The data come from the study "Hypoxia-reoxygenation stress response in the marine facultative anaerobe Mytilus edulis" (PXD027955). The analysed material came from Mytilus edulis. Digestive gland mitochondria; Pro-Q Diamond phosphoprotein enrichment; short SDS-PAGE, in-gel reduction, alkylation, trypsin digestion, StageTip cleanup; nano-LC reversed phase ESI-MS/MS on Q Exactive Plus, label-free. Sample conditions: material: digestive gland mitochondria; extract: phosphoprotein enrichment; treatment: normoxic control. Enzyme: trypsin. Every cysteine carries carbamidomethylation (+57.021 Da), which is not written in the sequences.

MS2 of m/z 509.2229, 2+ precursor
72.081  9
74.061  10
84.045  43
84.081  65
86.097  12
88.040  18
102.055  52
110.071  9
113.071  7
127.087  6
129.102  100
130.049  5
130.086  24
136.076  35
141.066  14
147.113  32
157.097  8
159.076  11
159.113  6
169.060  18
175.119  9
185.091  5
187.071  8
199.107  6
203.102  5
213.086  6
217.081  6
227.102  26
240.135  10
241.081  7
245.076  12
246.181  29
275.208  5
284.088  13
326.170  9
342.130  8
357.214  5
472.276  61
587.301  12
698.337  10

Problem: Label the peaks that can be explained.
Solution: imm. V at 72.08, imm. E-H2O at 84.05, imm. K-NH3 at 84.08, imm. D at 88.04, a1 at 102.06, y1-H2O at 129.10, y1-NH3 at 130.09, y1 at 147.11, a2 at 159.08, b2-H2O at 169.06, b2 at 187.07, y2 at 246.18, b3-H2O at 284.09, int(PEV) at 326.17, int(EDP) at 342.13, y3-H2O at 357.21, y4 at 472.28, y5 at 587.30, y6-H2O at 698.34

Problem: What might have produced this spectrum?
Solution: EGDEDPEVK
Confidence: almost certain
Alternatives: none found

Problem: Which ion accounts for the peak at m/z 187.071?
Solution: m/z 187.071 is b2: the first 2 residues (EG), charge 1+.